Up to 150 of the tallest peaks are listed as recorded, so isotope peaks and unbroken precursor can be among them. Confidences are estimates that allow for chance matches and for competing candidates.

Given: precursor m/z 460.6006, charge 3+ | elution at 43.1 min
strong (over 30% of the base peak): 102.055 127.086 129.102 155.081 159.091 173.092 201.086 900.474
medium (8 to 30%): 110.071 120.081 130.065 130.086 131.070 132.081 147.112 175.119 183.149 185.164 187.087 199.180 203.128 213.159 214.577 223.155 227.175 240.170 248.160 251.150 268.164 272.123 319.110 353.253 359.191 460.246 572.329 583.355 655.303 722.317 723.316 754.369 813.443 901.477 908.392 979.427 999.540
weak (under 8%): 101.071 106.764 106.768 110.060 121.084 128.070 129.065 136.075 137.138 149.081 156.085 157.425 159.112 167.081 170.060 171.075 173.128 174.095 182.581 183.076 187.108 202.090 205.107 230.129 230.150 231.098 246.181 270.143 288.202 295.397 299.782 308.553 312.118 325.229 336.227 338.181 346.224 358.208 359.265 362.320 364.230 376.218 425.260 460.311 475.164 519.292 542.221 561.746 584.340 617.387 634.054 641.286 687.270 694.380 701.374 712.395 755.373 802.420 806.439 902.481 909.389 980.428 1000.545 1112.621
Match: GPLLVSTESHLVK, 0.99
Calculated monoisotopic mass: 1378.7820 Da
Share of listed intensity explained: 37%
Cleavages seen: 10 of 12
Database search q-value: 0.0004
Order not shown by the fragments: G1-P2, S9-H10
Annotated peaks: 147.11 -> y1+, 246.18 -> y2+, 359.27 -> y3+, 583.36 -> y5+, 712.40 -> y6+, 813.44 -> y7+, 900.47 -> y8+, 999.54 -> y9+, 1112.62 -> y10+, 155.08 -> b2+, 268.16 -> b3+, 129.10 -> y1-H2O+, 130.09 -> y1-NH3+, 694.38 -> y6-H2O+, 127.09 -> a2+, 240.17 -> a3+, 338.18 -> int SHL, 102.06 -> E immonium, 110.07 -> H immonium, 156.09 -> b2+ M+1, 901.48 -> y8+ M+1, 902.48 -> y8+ M+2, 1000.55 -> y9+ M+1

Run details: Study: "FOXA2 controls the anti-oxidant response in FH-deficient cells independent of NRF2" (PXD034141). Sample from Mus musculus. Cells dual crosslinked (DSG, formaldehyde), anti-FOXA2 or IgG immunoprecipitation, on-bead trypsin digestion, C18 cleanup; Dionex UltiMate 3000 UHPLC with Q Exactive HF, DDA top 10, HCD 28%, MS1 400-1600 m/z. Enzyme used for proteolysis: trypsin. Recorded with HCD fragmentation (instrument: Q Exactive HF).